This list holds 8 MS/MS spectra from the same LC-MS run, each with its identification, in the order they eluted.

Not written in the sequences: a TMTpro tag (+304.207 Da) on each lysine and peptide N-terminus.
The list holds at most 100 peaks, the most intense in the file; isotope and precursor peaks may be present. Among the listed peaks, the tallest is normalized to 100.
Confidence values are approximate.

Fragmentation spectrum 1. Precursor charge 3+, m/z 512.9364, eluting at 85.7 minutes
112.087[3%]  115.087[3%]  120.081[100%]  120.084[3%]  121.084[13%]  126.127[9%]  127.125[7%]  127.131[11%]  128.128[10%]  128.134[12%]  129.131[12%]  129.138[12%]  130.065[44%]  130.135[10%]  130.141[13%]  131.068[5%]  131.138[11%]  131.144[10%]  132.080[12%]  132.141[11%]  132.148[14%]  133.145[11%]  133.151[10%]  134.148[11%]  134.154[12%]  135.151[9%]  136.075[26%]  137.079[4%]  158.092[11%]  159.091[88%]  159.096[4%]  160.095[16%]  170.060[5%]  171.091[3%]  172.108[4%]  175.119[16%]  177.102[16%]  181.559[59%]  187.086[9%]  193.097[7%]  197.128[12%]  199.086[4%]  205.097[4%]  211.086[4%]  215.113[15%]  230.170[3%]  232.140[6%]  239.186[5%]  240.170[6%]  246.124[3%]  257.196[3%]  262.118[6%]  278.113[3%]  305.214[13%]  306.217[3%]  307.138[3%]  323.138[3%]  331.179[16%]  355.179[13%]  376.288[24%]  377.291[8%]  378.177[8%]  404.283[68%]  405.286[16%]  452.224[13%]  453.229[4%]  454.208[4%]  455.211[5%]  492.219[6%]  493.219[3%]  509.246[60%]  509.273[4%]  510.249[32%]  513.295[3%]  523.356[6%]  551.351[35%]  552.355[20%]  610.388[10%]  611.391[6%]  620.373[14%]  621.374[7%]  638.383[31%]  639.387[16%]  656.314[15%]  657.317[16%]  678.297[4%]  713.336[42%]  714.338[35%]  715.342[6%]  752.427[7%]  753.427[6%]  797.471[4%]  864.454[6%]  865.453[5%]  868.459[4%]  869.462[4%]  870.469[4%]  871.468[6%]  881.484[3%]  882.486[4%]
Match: VFSWGFGGYGR, 99%
Mass error: +1.8 ppm; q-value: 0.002; Order not shown by the fragments: G8-Y9
Ions assigned: 175.119 = y1; 232.140 = y2; 452.224 = y4; 509.246 = y5; 656.314 = y6; 713.336 = y7; 404.283 = b1; 551.351 = b2; 638.383 = b3; 881.484 = b5; 158.092 = y1-NH3; 215.113 = y2-NH3; 378.177 = y3-NH3; 492.219 = y5-NH3; 620.373 = b3-H2O; 376.288 = a1; 523.356 = a2; 610.388 = a3; 177.102 = GF-CO internal; 205.097 = GF internal; 262.118 = GFG internal; 278.113 = GGY internal; 112.087 = imm(R-NH3); 120.081 = imm(F); 136.075 = imm(Y); 159.091 = imm(W); 305.214 = cleaved tag; 126.127 = tag reporter; 127.125 = tag reporter; 127.131 = tag reporter; 128.128 = tag reporter; 128.134 = tag reporter; 129.131 = tag reporter; 129.138 = tag reporter; 130.135 = tag reporter; 130.141 = tag reporter; 131.138 = tag reporter; 131.144 = tag reporter; 132.141 = tag reporter; 132.148 = tag reporter; 133.145 = tag reporter; 133.151 = tag reporter; 134.148 = tag reporter; 134.154 = tag reporter; 135.151 = tag reporter; 121.084 = imm(F) 13C; 137.079 = imm(Y) 13C; 160.095 = imm(W) 13C; 306.217 = cleaved tag 13C; 377.291 = a1 13C; 405.286 = b1 13C; 453.229 = y4 13C; 493.219 = y5-NH3 13C; 510.249 = y5 13C; 552.355 = b2 13C; 611.391 = a3 13C; 621.374 = b3-H2O 13C; 639.387 = b3 13C; 714.338 = y7 13C; 715.342 = y7 13C2

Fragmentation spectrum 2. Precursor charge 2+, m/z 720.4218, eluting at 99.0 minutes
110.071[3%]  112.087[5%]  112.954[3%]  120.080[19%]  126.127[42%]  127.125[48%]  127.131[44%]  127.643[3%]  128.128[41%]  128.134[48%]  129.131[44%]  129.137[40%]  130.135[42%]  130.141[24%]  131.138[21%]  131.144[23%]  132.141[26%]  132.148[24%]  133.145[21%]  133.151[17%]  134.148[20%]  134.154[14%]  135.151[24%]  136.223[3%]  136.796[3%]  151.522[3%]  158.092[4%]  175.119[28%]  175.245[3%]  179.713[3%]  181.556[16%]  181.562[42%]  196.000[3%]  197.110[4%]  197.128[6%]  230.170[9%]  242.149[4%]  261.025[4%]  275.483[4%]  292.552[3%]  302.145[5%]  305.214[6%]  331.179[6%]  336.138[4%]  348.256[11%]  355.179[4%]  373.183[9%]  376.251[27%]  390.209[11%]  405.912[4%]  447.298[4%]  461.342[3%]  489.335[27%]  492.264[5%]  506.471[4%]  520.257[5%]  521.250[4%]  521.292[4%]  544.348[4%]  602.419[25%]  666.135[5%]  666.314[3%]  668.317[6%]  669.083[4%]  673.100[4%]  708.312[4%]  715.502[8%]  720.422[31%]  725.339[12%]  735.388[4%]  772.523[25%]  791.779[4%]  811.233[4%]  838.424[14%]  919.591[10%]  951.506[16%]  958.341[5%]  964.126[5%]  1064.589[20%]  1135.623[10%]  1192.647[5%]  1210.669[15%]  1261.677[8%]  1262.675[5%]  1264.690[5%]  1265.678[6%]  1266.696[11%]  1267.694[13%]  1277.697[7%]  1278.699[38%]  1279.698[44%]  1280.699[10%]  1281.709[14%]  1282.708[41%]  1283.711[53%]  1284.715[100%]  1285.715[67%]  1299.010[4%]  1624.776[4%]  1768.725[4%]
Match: ALILGFMAGSR, 99%
Mass error: -0.0 ppm; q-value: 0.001; Order not shown by the fragments: A8-S10
Ions assigned: 175.119 = y1; 390.209 = y4; 521.250 = y5; 668.317 = y6; 725.339 = y7; 838.424 = y8; 951.506 = y9; 1064.589 = y10; 376.251 = b1; 489.335 = b2; 602.419 = b3; 715.502 = b4; 772.523 = b5; 919.591 = b6; 158.092 = y1-NH3; 302.145 = y3-NH3; 373.183 = y4-NH3; 708.312 = y7-NH3; 348.256 = a1; 461.342 = a2; 720.422 = p++; 336.138 = GFM internal; 112.087 = imm(R-NH3); 120.080 = imm(F); 305.214 = cleaved tag; 126.127 = tag reporter; 127.125 = tag reporter; 127.131 = tag reporter; 128.128 = tag reporter; 128.134 = tag reporter; 129.131 = tag reporter; 129.137 = tag reporter; 130.135 = tag reporter; 130.141 = tag reporter; 131.138 = tag reporter; 131.144 = tag reporter; 132.141 = tag reporter; 132.148 = tag reporter; 133.145 = tag reporter; 133.151 = tag reporter; 134.148 = tag reporter; 134.154 = tag reporter; 135.151 = tag reporter

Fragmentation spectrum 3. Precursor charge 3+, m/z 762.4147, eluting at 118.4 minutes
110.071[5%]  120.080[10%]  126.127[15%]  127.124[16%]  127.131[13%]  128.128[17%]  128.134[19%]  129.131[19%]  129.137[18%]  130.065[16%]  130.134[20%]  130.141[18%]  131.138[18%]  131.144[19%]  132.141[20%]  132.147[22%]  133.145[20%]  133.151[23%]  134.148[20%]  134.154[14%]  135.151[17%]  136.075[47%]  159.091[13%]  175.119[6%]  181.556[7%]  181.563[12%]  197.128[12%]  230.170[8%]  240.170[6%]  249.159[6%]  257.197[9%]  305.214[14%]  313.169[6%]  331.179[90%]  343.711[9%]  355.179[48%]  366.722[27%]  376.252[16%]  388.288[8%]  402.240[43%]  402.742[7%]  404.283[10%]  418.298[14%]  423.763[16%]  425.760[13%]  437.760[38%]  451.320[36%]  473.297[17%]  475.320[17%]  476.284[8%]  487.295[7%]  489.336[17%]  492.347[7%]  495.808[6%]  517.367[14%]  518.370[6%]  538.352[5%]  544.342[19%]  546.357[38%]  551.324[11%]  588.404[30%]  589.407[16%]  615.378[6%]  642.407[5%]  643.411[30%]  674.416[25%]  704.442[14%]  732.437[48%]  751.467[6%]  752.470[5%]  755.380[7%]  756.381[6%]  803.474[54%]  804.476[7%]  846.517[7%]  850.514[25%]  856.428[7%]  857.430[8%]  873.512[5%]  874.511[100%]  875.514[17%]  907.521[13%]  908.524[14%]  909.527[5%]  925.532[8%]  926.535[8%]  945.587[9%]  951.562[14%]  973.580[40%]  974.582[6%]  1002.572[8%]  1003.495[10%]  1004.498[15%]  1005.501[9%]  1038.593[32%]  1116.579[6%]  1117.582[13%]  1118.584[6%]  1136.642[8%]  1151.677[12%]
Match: IVAYSSMILFTSLNHER, 90%
Mass error: +0.5 ppm; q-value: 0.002; Order not shown by the fragments: M7-I8, S12-E16
Ions assigned: 175.119 = y1; 755.380 = y6; 856.428 = y7; 1003.495 = y8; 1116.579 = y9; 418.298 = b1; 517.367 = b2; 588.404 = b3; 751.467 = b4; 925.532 = b6; 907.521 = b6-H2O; 110.071 = imm(H); 120.080 = imm(F); 136.075 = imm(Y); 305.214 = cleaved tag; 126.127 = tag reporter; 127.124 = tag reporter; 127.131 = tag reporter; 128.128 = tag reporter; 128.134 = tag reporter; 129.131 = tag reporter; 129.137 = tag reporter; 130.134 = tag reporter; 130.141 = tag reporter; 131.138 = tag reporter; 131.144 = tag reporter; 132.141 = tag reporter; 132.147 = tag reporter; 133.145 = tag reporter; 133.151 = tag reporter; 134.148 = tag reporter; 134.154 = tag reporter; 135.151 = tag reporter; 518.370 = b2 13C; 589.407 = b3 13C; 752.470 = b4 13C; 756.381 = y6 13C; 908.524 = b6-H2O 13C; 909.527 = b6-H2O 13C2; 926.535 = b6 13C

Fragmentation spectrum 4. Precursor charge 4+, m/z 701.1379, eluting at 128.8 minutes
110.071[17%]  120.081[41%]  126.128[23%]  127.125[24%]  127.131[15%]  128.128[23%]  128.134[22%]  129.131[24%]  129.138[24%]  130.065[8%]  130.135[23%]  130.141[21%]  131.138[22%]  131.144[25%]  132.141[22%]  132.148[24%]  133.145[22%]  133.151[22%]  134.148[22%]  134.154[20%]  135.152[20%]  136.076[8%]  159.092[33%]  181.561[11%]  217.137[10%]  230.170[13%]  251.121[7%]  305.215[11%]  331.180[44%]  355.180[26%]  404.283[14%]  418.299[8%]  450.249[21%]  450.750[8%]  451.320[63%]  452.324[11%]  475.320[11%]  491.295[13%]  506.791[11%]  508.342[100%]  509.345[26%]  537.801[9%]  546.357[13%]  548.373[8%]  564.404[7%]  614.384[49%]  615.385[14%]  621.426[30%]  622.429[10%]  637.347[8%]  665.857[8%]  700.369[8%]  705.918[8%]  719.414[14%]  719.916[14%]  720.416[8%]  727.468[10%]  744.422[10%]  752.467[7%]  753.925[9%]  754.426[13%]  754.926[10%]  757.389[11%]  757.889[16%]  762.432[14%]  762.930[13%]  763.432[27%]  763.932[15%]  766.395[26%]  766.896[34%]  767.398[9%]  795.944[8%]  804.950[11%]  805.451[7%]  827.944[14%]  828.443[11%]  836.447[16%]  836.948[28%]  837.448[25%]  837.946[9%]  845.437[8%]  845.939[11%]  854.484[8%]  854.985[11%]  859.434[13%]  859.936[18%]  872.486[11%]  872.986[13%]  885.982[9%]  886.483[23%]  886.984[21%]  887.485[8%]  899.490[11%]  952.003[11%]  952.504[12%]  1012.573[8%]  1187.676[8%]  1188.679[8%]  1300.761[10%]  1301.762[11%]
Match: LNETHIFNGSNWIMLIYK, 99%
Mass error: -0.2 ppm; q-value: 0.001; Order not shown by the fragments: N2-T4, F7-N8, S10-N11, I13-L15
Ions assigned: 451.320 = y1; 614.384 = y2; 727.468 = y3; 418.299 = b1; 762.432 = b4; 899.490 = b5; 450.249 = b5++; 1012.573 = b6; 506.791 = b6++; 637.347 = b8++; 665.857 = b9++; 766.395 = b11++; 859.434 = b12++; 886.483 = y12-H2O++; 744.422 = b4-H2O; 757.889 = b11-NH3++; 110.071 = imm(H); 120.081 = imm(F); 136.076 = imm(Y); 159.092 = imm(W); 305.215 = cleaved tag; 126.128 = tag reporter; 127.125 = tag reporter; 127.131 = tag reporter; 128.128 = tag reporter; 128.134 = tag reporter; 129.131 = tag reporter; 129.138 = tag reporter; 130.135 = tag reporter; 130.141 = tag reporter; 131.138 = tag reporter; 131.144 = tag reporter; 132.141 = tag reporter; 132.148 = tag reporter; 133.145 = tag reporter; 133.151 = tag reporter; 134.148 = tag reporter; 134.154 = tag reporter; 135.152 = tag reporter; 450.750 = b5++ 13C; 452.324 = y1 13C; 615.385 = y2 13C; 766.896 = b11++ 13C; 767.398 = b11++ 13C2; 859.936 = b12++ 13C; 886.984 = y12-H2O++ 13C; 887.485 = y12-H2O++ 13C2

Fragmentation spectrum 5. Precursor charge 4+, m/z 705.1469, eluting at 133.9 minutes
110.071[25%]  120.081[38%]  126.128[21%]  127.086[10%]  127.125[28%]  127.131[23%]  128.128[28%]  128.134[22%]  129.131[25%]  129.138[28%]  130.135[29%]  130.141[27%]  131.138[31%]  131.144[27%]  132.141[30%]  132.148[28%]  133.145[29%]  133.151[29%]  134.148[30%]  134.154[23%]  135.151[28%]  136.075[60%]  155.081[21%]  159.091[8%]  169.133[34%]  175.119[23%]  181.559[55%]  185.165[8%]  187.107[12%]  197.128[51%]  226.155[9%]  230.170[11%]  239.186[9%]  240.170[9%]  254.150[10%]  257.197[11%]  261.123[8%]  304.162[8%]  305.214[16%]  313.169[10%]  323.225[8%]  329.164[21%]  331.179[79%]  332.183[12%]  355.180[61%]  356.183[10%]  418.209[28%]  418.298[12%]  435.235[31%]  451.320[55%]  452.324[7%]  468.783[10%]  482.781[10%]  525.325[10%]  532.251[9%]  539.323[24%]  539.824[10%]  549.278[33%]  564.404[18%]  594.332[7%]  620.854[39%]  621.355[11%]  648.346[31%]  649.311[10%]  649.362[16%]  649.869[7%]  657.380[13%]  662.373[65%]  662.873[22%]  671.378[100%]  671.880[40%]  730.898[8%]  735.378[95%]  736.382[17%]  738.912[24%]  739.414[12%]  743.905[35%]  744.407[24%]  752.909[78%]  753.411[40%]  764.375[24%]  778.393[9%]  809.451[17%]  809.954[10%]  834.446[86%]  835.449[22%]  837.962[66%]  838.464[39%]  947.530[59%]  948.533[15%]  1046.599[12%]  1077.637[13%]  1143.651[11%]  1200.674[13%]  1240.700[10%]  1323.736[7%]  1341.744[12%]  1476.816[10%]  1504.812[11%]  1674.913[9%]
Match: FRENLIYTYIGPVLVSVNPYR, 99%
Mass error: +1.2 ppm; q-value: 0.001; Order not shown by the fragments: F1-L5, P19-Y20
Ions assigned: 175.119 = y1; 435.235 = y3; 549.278 = y4; 648.346 = y5; 735.378 = y6; 834.446 = y7; 947.530 = y8; 1046.599 = y9; 1143.651 = y10; 1200.674 = y11; 657.380 = y12++; 1476.816 = y13; 738.912 = y13++; 482.781 = b5++; 1077.637 = b6; 539.323 = b6++; 1240.700 = b7; 620.854 = b7++; 1341.744 = b8; 671.378 = b8++; 1504.812 = b9; 752.909 = b9++; 809.451 = b10++; 1674.913 = b11; 837.962 = b11++; 418.209 = y3-NH3; 532.251 = y4-NH3; 1323.736 = b8-H2O; 662.373 = b8-H2O++; 743.905 = b9-H2O++; 127.086 = GP-CO internal; 155.081 = GP internal; 169.133 = PV-CO internal; 187.107 = VS internal; 197.128 = PV internal; 254.150 = GPV internal; 261.123 = PY internal; 120.081 = imm(F); 136.075 = imm(Y); 305.214 = cleaved tag; 126.128 = tag reporter; 127.125 = tag reporter; 127.131 = tag reporter; 128.128 = tag reporter; 128.134 = tag reporter; 129.131 = tag reporter; 129.138 = tag reporter; 130.135 = tag reporter; 130.141 = tag reporter; 131.138 = tag reporter; 131.144 = tag reporter; 132.141 = tag reporter; 132.148 = tag reporter; 133.145 = tag reporter; 133.151 = tag reporter; 134.148 = tag reporter; 134.154 = tag reporter; 135.151 = tag reporter; 539.824 = b6++ 13C; 621.355 = b7++ 13C; 662.873 = b8-H2O++ 13C; 671.880 = b8++ 13C; 736.382 = y6 13C; 739.414 = y13++ 13C; 744.407 = b9-H2O++ 13C; 753.411 = b9++ 13C; 809.954 = b10++ 13C; 835.449 = y7 13C; 838.464 = b11++ 13C; 948.533 = y8 13C

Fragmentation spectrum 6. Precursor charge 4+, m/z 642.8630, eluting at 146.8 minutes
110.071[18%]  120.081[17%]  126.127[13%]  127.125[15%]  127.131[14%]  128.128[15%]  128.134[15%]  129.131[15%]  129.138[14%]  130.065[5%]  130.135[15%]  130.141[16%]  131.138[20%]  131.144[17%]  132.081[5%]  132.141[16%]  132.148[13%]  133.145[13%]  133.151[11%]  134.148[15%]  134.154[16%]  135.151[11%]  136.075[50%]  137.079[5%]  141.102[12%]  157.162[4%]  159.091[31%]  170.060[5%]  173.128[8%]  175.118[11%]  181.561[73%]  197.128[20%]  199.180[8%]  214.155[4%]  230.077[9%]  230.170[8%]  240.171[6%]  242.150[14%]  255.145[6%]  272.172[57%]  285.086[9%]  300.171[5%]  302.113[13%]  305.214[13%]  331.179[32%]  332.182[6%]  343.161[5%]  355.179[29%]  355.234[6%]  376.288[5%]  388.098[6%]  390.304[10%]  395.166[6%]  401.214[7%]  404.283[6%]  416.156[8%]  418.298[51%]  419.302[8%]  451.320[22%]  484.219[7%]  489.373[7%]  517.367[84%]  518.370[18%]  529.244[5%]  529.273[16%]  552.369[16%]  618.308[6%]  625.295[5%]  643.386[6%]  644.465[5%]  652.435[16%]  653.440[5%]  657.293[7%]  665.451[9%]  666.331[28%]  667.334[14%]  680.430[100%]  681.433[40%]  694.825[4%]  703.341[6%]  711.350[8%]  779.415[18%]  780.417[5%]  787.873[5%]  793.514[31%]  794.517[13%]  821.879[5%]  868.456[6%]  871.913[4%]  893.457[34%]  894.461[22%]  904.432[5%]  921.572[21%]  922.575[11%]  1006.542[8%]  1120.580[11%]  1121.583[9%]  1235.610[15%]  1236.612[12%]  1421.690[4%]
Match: LVYIQLLWDNINLHQEPR, 99%
Mass error: +1.7 ppm; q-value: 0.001; Order not shown by the fragments: none
Ions assigned: 175.118 = y1; 272.172 = y2; 401.214 = y3; 529.273 = y4; 666.331 = y5; 779.415 = y6; 893.457 = y7; 1006.542 = y8; 1120.580 = y9; 1235.610 = y10; 618.308 = y10++; 1421.690 = y11; 711.350 = y11++; 418.298 = b1; 517.367 = b2; 680.430 = b3; 793.514 = b4; 921.572 = b5; 255.145 = y2-NH3; 390.304 = a1; 489.373 = a2; 652.435 = a3; 214.155 = IQ-CO internal; 230.077 = DN internal; 242.150 = IQ internal; 300.171 = LW internal; 302.113 = WD internal; 343.161 = DNI internal; 355.234 = IQL internal; 395.166 = HQE internal; 416.156 = WDN internal; 529.244 = LWDN internal; 110.071 = imm(H); 136.075 = imm(Y); 159.091 = imm(W); 305.214 = cleaved tag; 126.127 = tag reporter; 127.125 = tag reporter; 127.131 = tag reporter; 128.128 = tag reporter; 128.134 = tag reporter; 129.131 = tag reporter; 129.138 = tag reporter; 130.135 = tag reporter; 130.141 = tag reporter; 131.138 = tag reporter; 131.144 = tag reporter; 132.141 = tag reporter; 132.148 = tag reporter; 133.145 = tag reporter; 133.151 = tag reporter; 134.148 = tag reporter; 134.154 = tag reporter; 135.151 = tag reporter; 137.079 = imm(Y) 13C; 419.302 = b1 13C; 518.370 = b2 13C; 653.440 = a3 13C; 667.334 = y5 13C; 681.433 = b3 13C; 780.417 = y6 13C; 794.517 = b4 13C; 894.461 = y7 13C; 922.575 = b5 13C; 1121.583 = y9 13C; 1236.612 = y10 13C

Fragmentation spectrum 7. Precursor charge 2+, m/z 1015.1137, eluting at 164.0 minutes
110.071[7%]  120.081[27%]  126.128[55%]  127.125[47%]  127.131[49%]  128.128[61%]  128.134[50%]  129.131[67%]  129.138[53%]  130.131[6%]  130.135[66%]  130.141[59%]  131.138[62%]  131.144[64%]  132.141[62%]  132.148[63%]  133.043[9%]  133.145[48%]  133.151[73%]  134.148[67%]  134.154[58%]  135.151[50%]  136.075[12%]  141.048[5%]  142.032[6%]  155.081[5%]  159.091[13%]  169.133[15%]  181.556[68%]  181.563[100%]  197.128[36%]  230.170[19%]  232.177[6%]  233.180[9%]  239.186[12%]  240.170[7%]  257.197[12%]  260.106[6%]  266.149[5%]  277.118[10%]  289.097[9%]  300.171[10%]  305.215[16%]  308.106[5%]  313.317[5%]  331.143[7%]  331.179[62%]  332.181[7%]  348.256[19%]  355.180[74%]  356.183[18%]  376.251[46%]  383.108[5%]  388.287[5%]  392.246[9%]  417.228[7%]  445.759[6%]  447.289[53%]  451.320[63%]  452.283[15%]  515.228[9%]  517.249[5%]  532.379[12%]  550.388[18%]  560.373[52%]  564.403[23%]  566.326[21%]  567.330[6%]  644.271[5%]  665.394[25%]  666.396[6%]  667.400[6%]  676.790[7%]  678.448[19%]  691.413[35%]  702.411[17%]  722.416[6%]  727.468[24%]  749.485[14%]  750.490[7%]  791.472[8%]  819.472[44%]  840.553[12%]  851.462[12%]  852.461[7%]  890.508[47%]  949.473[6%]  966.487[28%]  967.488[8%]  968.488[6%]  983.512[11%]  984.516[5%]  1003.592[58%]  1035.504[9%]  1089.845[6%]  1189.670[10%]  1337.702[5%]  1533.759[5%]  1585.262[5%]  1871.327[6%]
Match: AAIMQALWLYIK, 99%
Mass error: +1.8 ppm; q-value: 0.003; Order not shown by the fragments: none
Ions assigned: 451.320 = y1; 564.403 = y2; 727.468 = y3; 840.553 = y4; 376.251 = b1; 447.289 = b2; 560.373 = b3; 691.413 = b4; 819.472 = b5; 890.508 = b6; 1003.592 = b7; 1189.670 = b8; 348.256 = a1; 532.379 = a3; 791.472 = a5; 331.143 = MQA internal; 136.075 = imm(Y); 159.091 = imm(W); 305.215 = cleaved tag; 126.128 = tag reporter; 127.125 = tag reporter; 127.131 = tag reporter; 128.128 = tag reporter; 128.134 = tag reporter; 129.131 = tag reporter; 129.138 = tag reporter; 130.131 = tag reporter; 130.135 = tag reporter; 130.141 = tag reporter; 131.138 = tag reporter; 131.144 = tag reporter; 132.141 = tag reporter; 132.148 = tag reporter; 133.145 = tag reporter; 133.151 = tag reporter; 134.148 = tag reporter; 134.154 = tag reporter; 135.151 = tag reporter

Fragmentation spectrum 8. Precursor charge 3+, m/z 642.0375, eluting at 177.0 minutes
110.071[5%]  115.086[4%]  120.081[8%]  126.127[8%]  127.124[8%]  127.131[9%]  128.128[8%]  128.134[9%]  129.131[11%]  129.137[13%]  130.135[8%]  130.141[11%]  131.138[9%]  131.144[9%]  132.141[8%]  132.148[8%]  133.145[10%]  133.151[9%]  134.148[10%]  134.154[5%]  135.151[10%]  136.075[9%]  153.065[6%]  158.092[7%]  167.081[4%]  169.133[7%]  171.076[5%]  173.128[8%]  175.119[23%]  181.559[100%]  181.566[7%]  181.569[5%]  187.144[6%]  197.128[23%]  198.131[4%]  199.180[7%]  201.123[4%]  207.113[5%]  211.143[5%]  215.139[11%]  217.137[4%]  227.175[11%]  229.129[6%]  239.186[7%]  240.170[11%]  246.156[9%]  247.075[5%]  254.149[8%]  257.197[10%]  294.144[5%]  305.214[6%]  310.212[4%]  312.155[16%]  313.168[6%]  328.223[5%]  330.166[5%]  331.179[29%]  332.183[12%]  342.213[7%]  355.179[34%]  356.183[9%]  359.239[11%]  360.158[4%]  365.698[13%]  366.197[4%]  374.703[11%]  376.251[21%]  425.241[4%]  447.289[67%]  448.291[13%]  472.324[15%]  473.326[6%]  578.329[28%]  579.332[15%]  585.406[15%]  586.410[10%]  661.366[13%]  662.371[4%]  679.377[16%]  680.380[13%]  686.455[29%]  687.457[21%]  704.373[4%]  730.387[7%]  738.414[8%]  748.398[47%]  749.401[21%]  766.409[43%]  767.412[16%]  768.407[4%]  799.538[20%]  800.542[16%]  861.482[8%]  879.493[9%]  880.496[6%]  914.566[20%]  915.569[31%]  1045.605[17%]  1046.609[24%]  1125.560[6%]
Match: AAMTSLMDLTLLLAR, 99%
Mass error: +2.5 ppm; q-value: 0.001; Order not shown by the fragments: none
Ions assigned: 175.119 = y1; 246.156 = y2; 359.239 = y3; 472.324 = y4; 585.406 = y5; 686.455 = y6; 799.538 = y7; 914.566 = y8; 1045.605 = y9; 376.251 = b1; 447.289 = b2; 578.329 = b3; 679.377 = b4; 766.409 = b5; 879.493 = b6; 1125.560 = b8; 158.092 = y1-NH3; 229.129 = y2-NH3; 342.213 = y3-NH3; 661.366 = b4-H2O; 748.398 = b5-H2O; 861.482 = b6-H2O; 738.414 = a5; 173.128 = SL-CO internal; 187.144 = LT-CO internal; 197.128 = LT-H2O internal; 199.180 = LL-CO internal; 201.123 = SL internal; 215.139 = LT internal; 227.175 = LL internal; 247.075 = MD internal; 310.212 = LTL-H2O internal; 312.155 = DLT-H2O internal; 328.223 = LTL internal; 330.166 = DLT internal; 360.158 = LMD internal; 305.214 = cleaved tag; 126.127 = tag reporter; 127.124 = tag reporter; 127.131 = tag reporter; 128.128 = tag reporter; 128.134 = tag reporter; 129.131 = tag reporter; 129.137 = tag reporter; 130.135 = tag reporter; 130.141 = tag reporter; 131.138 = tag reporter; 131.144 = tag reporter; 132.141 = tag reporter; 132.148 = tag reporter; 133.145 = tag reporter; 133.151 = tag reporter; 134.148 = tag reporter; 134.154 = tag reporter; 135.151 = tag reporter; 198.131 = LT-H2O internal 13C; 448.291 = b2 13C; 473.326 = y4 13C; 579.332 = b3 13C; 586.410 = y5 13C; 662.371 = b4-H2O 13C; 680.380 = b4 13C; 687.457 = y6 13C; 749.401 = b5-H2O 13C; 767.412 = b5 13C; 800.542 = y7 13C; 880.496 = b6 13C

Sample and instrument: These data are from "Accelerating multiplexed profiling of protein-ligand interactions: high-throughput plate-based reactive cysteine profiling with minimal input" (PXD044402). Sample organism: Homo sapiens. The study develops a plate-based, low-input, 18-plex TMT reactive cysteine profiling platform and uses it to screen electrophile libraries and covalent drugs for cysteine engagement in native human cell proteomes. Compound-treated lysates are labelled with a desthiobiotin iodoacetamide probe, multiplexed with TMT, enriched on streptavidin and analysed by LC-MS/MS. HEK293T lysate (10–20 µg) treated with compounds (50 µM, 1 h), DBIA probe labelling, SP3 one-pot digestion (Lys-C/trypsin), TMT 18-plex labelling, streptavidin enrichment of probe-labelled cysteine peptides, fractionation, Orbitrap Eclipse LC-MS/MS. Conditions of this sample: strain: HEK293T; material: cell lysate; extract: DBIA-labelled cysteine peptides, streptavidin enrichment. Protease used: trypsin. These are HCD spectra acquired on Orbitrap Eclipse.